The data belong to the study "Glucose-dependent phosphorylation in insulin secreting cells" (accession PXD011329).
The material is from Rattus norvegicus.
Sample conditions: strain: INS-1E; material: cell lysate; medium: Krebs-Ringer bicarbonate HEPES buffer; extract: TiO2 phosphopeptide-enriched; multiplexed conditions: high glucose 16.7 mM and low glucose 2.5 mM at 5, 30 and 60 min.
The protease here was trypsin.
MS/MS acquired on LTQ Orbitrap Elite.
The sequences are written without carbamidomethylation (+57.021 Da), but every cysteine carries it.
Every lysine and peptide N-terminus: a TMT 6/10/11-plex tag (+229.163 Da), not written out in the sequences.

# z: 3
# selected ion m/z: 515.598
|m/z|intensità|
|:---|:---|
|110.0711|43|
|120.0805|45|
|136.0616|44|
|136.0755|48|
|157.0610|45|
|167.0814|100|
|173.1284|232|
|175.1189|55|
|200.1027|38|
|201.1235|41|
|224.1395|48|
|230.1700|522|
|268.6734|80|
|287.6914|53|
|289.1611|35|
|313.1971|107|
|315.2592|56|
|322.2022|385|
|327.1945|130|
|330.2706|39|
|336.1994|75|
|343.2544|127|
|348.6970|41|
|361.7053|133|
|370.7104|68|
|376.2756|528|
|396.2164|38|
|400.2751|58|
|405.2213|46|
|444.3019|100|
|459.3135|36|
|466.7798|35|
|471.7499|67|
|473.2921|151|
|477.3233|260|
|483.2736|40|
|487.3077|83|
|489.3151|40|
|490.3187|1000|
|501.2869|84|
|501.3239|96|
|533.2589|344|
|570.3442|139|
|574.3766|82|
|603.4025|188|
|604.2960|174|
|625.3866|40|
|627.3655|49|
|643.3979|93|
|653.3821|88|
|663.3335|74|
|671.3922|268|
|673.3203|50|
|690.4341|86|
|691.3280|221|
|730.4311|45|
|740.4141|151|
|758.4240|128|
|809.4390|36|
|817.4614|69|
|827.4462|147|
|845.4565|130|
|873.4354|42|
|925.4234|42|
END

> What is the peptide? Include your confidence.
1) GMDASLS(ph)PTK: firm, 99%

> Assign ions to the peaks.
  376.2756 y1+
  230.1700 cleaved tag
  322.2022 y4-H3PO4++
  533.2589 b3+
  477.3233 y2+
  691.3280 b5+
  604.2960 b4+
  643.3979 y4-H3PO4+
  574.3766 y3+
  663.3335 a5+
  287.6914 y3++
  673.3203 b5-H2O+
  873.4354 b7-H3PO4+
  459.3135 y2-H2O+